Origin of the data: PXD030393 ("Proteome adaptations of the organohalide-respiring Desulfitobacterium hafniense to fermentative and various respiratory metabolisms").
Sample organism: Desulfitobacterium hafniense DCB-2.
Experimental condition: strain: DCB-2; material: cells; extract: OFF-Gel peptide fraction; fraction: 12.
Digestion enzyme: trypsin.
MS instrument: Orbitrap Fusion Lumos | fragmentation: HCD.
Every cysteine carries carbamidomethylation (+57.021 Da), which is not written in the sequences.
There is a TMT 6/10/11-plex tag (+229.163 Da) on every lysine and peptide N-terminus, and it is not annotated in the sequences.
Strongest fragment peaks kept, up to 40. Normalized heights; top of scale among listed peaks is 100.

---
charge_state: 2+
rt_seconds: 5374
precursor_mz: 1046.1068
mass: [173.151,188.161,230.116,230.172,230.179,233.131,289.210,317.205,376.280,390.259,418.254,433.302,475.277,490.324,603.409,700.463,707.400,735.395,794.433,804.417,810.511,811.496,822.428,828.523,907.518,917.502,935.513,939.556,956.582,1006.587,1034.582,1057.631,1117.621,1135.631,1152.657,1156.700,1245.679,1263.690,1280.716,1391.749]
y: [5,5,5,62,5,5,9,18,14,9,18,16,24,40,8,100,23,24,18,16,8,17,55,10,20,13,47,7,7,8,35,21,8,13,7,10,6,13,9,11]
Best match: STGPYSLVTQQPLGGK
Confidence: very high, 99%
Could also be: none found
Modified residues: only the fixed ones
Formula: C88[13C]8H157N21[15N]2O28
Monoisotopic mass: 2090.1777 Da
Precursor mass error: +10.2 ppm
Explained intensity: 94%
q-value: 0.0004
Species: Desulfitobacterium hafniense
Order taken from the database: P4-Y5
Peak identities:
ion	m/z
internal TQ	230.116
cleaved tag	230.172
a1	289.210
b1	317.205
y1	376.280
a2	390.259
b2	418.254
y2	433.302
b3	475.277
y3	490.324
y4	603.409
y5	700.463
a5	707.400
b5	735.395
a6	794.433
b6-H2O	804.417
y6-NH3	811.496
b6	822.428
y6	828.523
a7	907.518
b7-H2O	917.502
b7	935.513
y7-NH3	939.556
y7	956.582
a8	1006.587
b8	1034.582
y8	1057.631
b9-H2O	1117.621
b9	1135.631
y9	1156.700
b10-H2O	1245.679
b10	1263.690
b11	1391.749